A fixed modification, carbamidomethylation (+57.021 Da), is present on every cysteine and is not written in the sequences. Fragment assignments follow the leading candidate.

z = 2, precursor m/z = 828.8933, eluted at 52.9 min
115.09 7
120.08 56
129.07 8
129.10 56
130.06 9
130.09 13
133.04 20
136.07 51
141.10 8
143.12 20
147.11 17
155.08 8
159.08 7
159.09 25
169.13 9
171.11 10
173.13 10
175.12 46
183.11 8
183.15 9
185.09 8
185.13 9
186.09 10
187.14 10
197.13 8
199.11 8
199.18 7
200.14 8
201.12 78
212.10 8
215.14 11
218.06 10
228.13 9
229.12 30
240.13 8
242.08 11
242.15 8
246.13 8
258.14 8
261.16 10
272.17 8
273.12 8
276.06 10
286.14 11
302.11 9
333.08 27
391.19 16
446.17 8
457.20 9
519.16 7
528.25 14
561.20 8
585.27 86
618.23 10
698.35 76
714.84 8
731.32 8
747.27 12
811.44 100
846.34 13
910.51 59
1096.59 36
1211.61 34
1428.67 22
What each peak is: 175.12 [y1 +R], 391.19 [y3 +SE], 528.25 [y4 +H], 585.27 [y5 +G], 698.35 [y6 +I], 811.44 [y7 +I], 910.51 [y8 +V], 1096.59 [y9 +W], 1211.61 [y10 +D], 1428.67 [y12 +GC], 714.84 [y12^2], 229.12 [b2 +DI], 286.14 [b3 +G], 446.17 [b4 +C], 561.20 [b5 +D], 747.27 [b6 +W], 846.34 [b7 +V], 201.12 [a2], 258.14 [a3], 143.12 [int(IG-28)], 171.11 [int(IG)], 218.06 [int(GC)], 276.06 [int(CD)], 302.11 [int(DW)], 333.08 [int(GCD)], 519.16 [int(GCDW)], 133.04 [imm(C(cam))], 159.09 [imm(W)]
Ranked matches: {"DIGCDWVIIGHSER": "almost certain"}
Molecular formula: C71H109N21O23S
Precursor mass error: -0.3 ppm
Matched intensity: 63%
Cleavages seen: 11 of 13
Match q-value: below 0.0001
Species: Phaeodactylum tricornutum
Measured neutral mass: 1655.772 Da

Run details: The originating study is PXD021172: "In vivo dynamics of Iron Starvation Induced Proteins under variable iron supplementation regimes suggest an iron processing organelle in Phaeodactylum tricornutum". The sample was taken from Phaeodactylum tricornutum. Proteolysis was carried out with trypsin. Source instrument: Q Exactive Plus.